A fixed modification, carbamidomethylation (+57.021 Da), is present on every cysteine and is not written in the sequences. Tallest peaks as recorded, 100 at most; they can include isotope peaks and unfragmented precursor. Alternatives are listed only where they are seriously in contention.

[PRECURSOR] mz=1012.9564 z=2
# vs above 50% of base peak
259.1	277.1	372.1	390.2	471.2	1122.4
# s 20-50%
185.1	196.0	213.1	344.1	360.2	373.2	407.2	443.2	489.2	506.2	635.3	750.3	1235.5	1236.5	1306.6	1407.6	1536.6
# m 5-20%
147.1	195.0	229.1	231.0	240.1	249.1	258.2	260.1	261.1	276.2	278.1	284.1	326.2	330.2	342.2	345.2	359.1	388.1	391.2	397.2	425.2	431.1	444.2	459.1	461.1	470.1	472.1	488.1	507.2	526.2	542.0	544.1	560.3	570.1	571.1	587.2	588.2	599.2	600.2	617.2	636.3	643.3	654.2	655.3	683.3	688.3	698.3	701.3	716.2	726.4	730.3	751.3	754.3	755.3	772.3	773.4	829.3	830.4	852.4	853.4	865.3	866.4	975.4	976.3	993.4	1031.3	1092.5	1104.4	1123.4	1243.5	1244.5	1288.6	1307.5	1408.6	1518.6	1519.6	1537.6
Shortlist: {"EM[+15.9949]LVETAIEQDDEVMEK": "99%"}
Modified residues: oxidation on M2; Elemental formula: C83H137N19O35S2; Error: +0.8 ppm; Matched intensity: 61%; Protein: Elongation factor G 2 (fusA2, Q10W80); Protein positions: 211-227; Taxon: Trichodesmium erythraeum
Matched peaks:
mz,ion
147.1,y1
276.2,y2
407.2,y3
506.2,y4
635.3,y5
750.3,y6
865.3,y7
993.4,y8
1122.4,y9
1235.5,y10
1306.6,y11
1407.6,y12
1536.6,y13
277.1,b2
390.2,b3
489.2,b4
258.2,y2-H2O
617.2,y5-H2O
975.4,y8-H2O
976.3,y8-NH3
1288.6,y11-H2O
1518.6,y13-H2O
259.1,b2-H2O
372.1,b3-H2O
471.2,b4-H2O
701.3,b6-H2O
772.3,b7-H2O
249.1,a2
461.1,a4
373.2,b3-H2O 13C
391.2,b3 13C
472.1,b4-H2O 13C
507.2,y4 13C
636.3,y5 13C
751.3,y6 13C
866.4,y7 13C
1123.4,y9 13C
1236.5,y10 13C
1307.5,y11 13C
1408.6,y12 13C
1537.6,y13 13C

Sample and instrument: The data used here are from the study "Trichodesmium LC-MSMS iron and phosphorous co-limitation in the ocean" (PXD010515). Taxon: Trichodesmium erythraeum IMS101. Sample conditions: strain: IMS101. Cleavage enzyme: trypsin. The instrument used was Orbitrap Fusion. Fragment tolerance: 0.5 m/z.